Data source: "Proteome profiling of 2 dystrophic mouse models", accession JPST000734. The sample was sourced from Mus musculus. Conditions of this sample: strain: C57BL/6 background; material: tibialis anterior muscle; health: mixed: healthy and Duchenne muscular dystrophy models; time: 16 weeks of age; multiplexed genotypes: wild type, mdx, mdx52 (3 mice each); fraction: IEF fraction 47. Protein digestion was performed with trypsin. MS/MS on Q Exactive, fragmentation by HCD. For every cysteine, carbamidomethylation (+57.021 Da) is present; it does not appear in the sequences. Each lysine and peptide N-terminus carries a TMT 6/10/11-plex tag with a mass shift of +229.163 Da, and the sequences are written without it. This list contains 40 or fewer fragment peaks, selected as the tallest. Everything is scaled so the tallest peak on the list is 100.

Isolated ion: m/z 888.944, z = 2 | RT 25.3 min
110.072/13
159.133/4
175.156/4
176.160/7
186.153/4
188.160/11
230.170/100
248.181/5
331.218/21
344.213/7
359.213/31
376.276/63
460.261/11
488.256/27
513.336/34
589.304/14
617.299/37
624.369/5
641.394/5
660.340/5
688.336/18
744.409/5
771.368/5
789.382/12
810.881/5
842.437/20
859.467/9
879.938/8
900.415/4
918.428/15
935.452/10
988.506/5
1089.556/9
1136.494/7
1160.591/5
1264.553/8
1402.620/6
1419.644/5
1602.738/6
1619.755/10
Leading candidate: EEEATEW[+31.9898]QHK 0.90
Modifications: dioxidation on W7
Theoretical neutral mass: 1775.8732 Da
Explained intensity: 85%
Bonds covered: 9 of 9
From protein: Radixin (Rdx, P26043)
Protein positions: 439-448
Species: Mus musculus
Precursor neutral mass: 1775.873 Da
Residues whose order the peaks leave open: none
Fragment ions: {"110.072": "immonium H", "230.170": "whole tag", "331.218": "a1", "359.213": "b1", "376.276": "y1", "460.261": "a2", "488.256": "b2", "513.336": "y2", "589.304": "a3", "617.299": "b3", "624.369": "y3-NH3", "641.394": "y3", "660.340": "a4", "688.336": "b4", "771.368": "b5-H2O", "789.382": "b5", "842.437": "y4-NH3", "859.467": "y4", "879.938": "parent-H2O++", "900.415": "b6-H2O", "918.428": "b6", "988.506": "y5", "1089.556": "y6", "1136.494": "b7", "1160.591": "y7", "1264.553": "b8"}